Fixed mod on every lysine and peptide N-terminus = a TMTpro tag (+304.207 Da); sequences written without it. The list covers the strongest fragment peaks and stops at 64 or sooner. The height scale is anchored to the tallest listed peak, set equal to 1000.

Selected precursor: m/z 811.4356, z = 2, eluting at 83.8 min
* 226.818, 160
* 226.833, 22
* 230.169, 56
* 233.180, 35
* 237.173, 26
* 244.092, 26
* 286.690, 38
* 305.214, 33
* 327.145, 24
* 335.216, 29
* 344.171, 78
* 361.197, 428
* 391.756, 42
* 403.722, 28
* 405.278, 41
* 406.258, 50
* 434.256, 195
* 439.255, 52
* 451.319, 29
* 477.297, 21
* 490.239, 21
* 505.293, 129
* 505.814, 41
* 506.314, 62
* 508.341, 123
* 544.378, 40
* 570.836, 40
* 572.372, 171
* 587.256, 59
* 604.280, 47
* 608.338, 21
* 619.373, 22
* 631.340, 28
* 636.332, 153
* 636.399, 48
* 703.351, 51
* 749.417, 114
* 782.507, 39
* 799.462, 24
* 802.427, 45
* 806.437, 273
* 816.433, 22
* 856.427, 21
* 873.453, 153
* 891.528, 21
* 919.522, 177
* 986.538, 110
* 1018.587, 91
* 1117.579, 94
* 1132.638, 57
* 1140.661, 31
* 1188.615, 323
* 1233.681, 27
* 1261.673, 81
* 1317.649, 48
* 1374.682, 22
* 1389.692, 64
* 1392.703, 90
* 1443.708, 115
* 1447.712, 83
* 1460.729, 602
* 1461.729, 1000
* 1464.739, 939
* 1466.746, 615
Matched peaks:
| m/z | ion |
|---|---|
| 361.197 | y2 +WR |
| 490.239 | y3 +E |
| 604.280 | y4 +N |
| 703.351 | y5 +V |
| 816.433 | y6 +I |
| 873.453 | y7 +G |
| 986.538 | y8 +L |
| 1117.579 | y9 +M |
| 1188.615 | y10 +A |
| 434.256 | b1 +E |
| 505.293 | b2 +A |
| 636.332 | b3 +M |
| 749.417 | b4 +L |
| 806.437 | b5 +G |
| 919.522 | b6 +I |
| 1018.587 | b7 +V |
| 1132.638 | b8 +N |
| 1261.673 | b9 +E |
| 344.171 | y2-17 |
| 587.256 | y4-17 |
| 856.427 | y7-17 |
| 406.258 | a1 |
| 477.297 | a2 |
| 608.338 | a3 |
| 891.528 | a6 |
| 1233.681 | a9 |
| 802.427 | precursor-18(2+) |
| 305.214 | tag ion |
Suggested sequence: EAMLGIVNEWR
Match probability: 99%
Modified residues: only the fixed ones
Mass error: -3.2 ppm
Matched intensity: 37%
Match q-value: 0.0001
Source protein: 3-methylcrotonoyl-CoA carboxylase beta subunit (mccB, Q6MHG5)
Position in protein: 20-30
Precursor neutral mass: 1620.857 Da
Residues the ladder does not order: W10-R11

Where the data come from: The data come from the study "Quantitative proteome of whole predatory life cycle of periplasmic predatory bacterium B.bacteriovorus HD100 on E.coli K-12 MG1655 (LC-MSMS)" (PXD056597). Source organism: Bdellovibrio bacteriovorus HD100. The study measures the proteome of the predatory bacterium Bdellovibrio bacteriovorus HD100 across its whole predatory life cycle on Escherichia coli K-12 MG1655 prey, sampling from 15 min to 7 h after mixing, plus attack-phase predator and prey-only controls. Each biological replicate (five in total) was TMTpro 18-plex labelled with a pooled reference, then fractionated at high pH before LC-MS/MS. Digestion enzyme: trypsin. Mass spectrometer used: Orbitrap Fusion Lumos.